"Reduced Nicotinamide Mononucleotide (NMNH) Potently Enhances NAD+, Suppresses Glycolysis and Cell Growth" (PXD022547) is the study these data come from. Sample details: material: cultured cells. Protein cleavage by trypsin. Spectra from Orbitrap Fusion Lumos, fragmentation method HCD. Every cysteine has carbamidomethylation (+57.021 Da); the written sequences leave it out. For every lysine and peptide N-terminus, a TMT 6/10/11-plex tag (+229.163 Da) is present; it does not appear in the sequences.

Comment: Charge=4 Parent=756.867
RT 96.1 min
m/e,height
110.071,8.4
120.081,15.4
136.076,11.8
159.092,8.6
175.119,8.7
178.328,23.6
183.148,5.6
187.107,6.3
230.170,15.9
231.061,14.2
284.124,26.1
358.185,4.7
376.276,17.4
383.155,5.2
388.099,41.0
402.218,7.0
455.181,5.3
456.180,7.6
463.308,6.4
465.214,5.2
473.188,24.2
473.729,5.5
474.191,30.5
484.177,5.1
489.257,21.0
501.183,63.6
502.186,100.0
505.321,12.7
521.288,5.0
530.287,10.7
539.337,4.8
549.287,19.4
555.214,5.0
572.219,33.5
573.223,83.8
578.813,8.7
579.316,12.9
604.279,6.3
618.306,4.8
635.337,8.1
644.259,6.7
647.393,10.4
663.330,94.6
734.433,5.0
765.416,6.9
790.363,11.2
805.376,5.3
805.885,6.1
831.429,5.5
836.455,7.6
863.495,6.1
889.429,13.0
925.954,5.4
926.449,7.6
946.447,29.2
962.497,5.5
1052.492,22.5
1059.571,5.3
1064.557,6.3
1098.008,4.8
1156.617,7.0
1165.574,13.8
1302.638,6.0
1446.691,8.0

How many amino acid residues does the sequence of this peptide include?
Peptide length = 24 residues.

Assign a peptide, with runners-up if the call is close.
DGFNPADVEAGLYGSHLYVWDWQR
How sure: 0.99

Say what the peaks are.
110.071 = imm H; 120.081 = imm F; 136.076 = imm Y; 159.092 = imm W; 175.119 = y1; 230.170 = cleaved tag; 284.124 = internal-PAD; 402.218 = b2; 489.257 = y3; 521.288 = a3; 549.287 = b3; 604.279 = y4; 635.337 = a4; 663.330 = b4; 790.363 = y5; 805.376 = y12(2+); 805.885 = y12(2+) isotope; 831.429 = b6; 889.429 = y6; 925.954 = y15(2+); 926.449 = y15(2+) isotope; 946.447 = b7; 1052.492 = y7; 1165.574 = y8; 1446.691 = y11

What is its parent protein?
Methanethiol oxidase (SELENBP1, Q13228), residues 212 to 235.

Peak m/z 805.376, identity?
Ion y12(2+) is the peak at m/z 805.376: the last 12 residues (YGSHLYVWDWQR), charge 2+.